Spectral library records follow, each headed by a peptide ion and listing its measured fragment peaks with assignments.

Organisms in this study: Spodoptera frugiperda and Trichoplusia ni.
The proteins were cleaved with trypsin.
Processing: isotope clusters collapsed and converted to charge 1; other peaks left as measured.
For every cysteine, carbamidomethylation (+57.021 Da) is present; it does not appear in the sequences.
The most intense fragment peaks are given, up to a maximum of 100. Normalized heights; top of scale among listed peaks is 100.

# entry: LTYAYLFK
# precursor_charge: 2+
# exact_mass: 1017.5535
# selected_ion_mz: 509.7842
	120.081 / 10.8 Imm-F
	125.107 / 3.9
	129.102 / 6.7 y1-H2O
	130.086 / 3.9 y1-NH3
	133.086 / 8.5
	136.076 / 33.3 Imm-Y
	142.111 / 1.3
	142.123 / 19.2
	147.113 / 11.9 y1
	152.107 / 12.6
	155.070 / 1.6
	169.134 / 6.7
	173.129 / 1.4
	178.450 / 1.0
	187.144 / 52.8 a2
	197.129 / 5.0 b2-H2O
	199.096 / 1.4
	205.059 / 1.0
	207.113 / 5.9 int YA-CO
	215.139 / 27.8 b2
	219.150 / 1.1
	235.108 / 14.6 int YA
	237.124 / 11.2 int TY-CO
	247.109 / 1.9 int TY-H2O
	249.159 / 3.6
	265.118 / 4.1 int TY
	276.170 / 2.0 y2-H2O
	277.156 / 3.9 y2-NH3
	287.148 / 1.3
	294.181 / 36.3 y2
	336.156 / 13.1 int TYA
	346.143 / 2.2
	348.191 / 9.1 int AYL
	353.150 / 1.9
	360.191 / 4.7 b3-H2O
	398.172 / 32.0 int YAY
	407.265 / 22.2 y3
	410.197 / 1.2
	424.223 / 2.0 int YLF
	431.235 / 1.2
	454.209 / 1.1
	471.220 / 3.4
	481.211 / 1.8
	483.261 / 5.1
	495.263 / 2.1 int AYLF
	499.219 / 9.5 int TYAY
	559.310 / 1.5
	570.330 / 28.7 y4
	594.289 / 4.6 b5-H2O
	603.345 / 1.8
	612.303 / 1.8 b5
	613.297 / 2.6
	630.328 / 1.7
	641.365 / 40.1 y5
	658.320 / 1.7
	716.421 / 1.8
	771.470 / 1.9
	801.480 / 1.5
	804.430 / 100.0 y6
	817.469 / 1.1
	887.474 / 2.0 y7-H2O
	905.478 / 64.8 y7
	907.993 / 1.4
	915.461 / 7.9
Probability correct: 99%

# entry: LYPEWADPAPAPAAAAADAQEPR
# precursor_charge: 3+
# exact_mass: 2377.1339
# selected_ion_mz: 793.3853
	141.103 / 10.9 int PA-CO
	159.600 / 7.9
	169.097 / 52.2 int PA
	171.337 / 6.7
	172.363 / 7.0
	227.102 / 11.2 int PE
	240.133 / 34.5 int APA
	249.161 / 10.7 a2
	272.172 / 51.5 y2
	311.173 / 14.8 int APAA
	314.202 / 9.3
	337.185 / 12.7 int PAPA
	382.208 / 11.9 int PAAAA
	401.217 / 9.7 y3
	413.185 / 16.3 int PEW
	479.265 / 9.2 int PAPAAA
	517.245 / 10.9
	552.262 / 15.1
	584.295 / 18.0 y12++
	599.249 / 50.9 int PEWAD
	600.309 / 48.0 y5
	715.339 / 43.9 y6
	716.358 / 13.2
	761.369 / 10.5
	767.336 / 63.4
	777.436 / 9.7
	786.372 / 100.0 y7
	857.406 / 84.6 y8
	876.409 / 10.4
	928.456 / 84.6 y9
	935.455 / 27.1
	999.490 / 54.9 y10
	1043.475 / 17.3 b9
	1070.524 / 16.1 y11
	1071.514 / 13.5
	1167.576 / 64.9 y12
	1211.585 / 15.4 b11
	1335.654 / 10.8 y14
Probability correct: 99%